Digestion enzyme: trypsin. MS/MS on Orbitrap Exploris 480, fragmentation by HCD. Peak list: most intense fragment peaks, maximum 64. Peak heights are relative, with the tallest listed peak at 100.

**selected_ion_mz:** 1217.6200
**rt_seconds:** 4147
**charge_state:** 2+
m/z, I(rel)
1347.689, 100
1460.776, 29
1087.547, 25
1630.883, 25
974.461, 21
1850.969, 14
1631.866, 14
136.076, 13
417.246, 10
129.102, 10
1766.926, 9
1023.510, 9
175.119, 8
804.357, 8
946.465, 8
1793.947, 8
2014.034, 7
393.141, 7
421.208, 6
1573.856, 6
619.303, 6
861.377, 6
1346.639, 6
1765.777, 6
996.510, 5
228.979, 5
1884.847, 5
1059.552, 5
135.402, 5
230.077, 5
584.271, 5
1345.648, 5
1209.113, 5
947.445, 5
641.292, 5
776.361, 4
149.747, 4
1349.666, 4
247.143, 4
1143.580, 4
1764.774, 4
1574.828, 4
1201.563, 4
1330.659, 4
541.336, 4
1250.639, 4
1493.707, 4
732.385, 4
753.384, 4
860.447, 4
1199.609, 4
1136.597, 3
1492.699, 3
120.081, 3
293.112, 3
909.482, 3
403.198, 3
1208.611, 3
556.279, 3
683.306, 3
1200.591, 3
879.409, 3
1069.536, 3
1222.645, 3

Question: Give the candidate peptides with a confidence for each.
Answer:
#1 KYEYGYGIIPNIYQISDIER, confident, 99%

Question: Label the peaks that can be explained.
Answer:
136.076,imm Y
175.119,y1
293.112,internal YE
403.198,b3-H2O
417.246,y3
421.208,b3
556.279,a4
584.271,b4
619.303,y5
641.292,b5
732.385,y6
776.361,a6
804.357,b6
860.447,y7
861.377,b7
946.465,a8
974.461,b8
1023.510,y8
1059.552,a9
1069.536,b9-H2O
1087.547,b9
1136.597,y9
1208.611,p-H2O^2+
1209.113,p-NH3^2+
1250.639,y10
1330.659,y11-NH3
1347.689,y11
1460.776,y12
1573.856,y13
1630.883,y14
1793.947,y15
1850.969,y16
2014.034,y17

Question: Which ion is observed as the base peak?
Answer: m/z 1347.689 is identified as y11, representing the last 11 residues (PNIYQISDIER), charge 1+.

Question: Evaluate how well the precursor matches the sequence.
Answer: The calculated m/z is 1217.6181, so the error is +1.6 ppm.